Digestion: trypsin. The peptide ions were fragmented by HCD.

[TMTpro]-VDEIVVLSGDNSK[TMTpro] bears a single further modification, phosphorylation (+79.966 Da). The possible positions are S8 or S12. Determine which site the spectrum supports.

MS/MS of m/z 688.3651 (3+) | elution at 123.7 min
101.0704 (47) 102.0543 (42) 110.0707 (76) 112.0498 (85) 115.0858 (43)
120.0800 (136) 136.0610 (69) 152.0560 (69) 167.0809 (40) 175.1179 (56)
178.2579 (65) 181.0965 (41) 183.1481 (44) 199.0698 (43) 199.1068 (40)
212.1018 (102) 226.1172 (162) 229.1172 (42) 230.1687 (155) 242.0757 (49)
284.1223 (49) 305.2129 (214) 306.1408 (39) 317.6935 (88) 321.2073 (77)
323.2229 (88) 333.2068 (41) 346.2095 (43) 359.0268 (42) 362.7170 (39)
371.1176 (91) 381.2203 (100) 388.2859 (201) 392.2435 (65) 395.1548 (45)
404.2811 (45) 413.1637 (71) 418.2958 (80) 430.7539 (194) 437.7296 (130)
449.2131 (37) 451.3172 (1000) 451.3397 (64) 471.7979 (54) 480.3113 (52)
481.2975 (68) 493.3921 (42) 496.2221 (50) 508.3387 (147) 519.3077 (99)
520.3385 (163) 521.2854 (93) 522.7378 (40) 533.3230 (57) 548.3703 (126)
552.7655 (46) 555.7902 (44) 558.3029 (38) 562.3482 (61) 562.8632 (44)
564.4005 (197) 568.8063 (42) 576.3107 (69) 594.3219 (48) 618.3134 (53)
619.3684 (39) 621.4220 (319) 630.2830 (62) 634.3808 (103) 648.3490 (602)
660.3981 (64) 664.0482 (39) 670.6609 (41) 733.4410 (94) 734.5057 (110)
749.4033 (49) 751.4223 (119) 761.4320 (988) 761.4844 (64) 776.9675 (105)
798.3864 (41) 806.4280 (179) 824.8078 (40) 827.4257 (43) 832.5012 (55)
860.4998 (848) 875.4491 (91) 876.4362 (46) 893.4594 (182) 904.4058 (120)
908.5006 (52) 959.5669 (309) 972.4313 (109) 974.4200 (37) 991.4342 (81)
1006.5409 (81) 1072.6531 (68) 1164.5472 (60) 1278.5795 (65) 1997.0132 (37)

The peptide is [TMTpro]-VDEIVVLSGDNS[Phospho]K[TMTpro], with the modification on S12. Compatible with y2 at 618.3134 and y5 at 904.4058: S12. Not compatible: S8.

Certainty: 99%
Annotation: 451.32 y1; 618.31 y2; 904.41 y5; 991.43 y6; 496.22 y6^2; 552.77 y7^2; 404.28 b1; 519.31 b2; 648.35 b3; 761.43 b4; 860.50 b5; 959.57 b6; 1072.65 b7; 520.34 y2-H3PO4; 634.38 y3-H3PO4; 317.69 y3-H3PO4^2; 749.40 y4-H3PO4; 806.43 y5-H3PO4; 893.46 y6-H3PO4; 1006.54 y7-H3PO4; 733.44 a4; 832.50 a5; 102.05 imm. E; 305.21 tag ion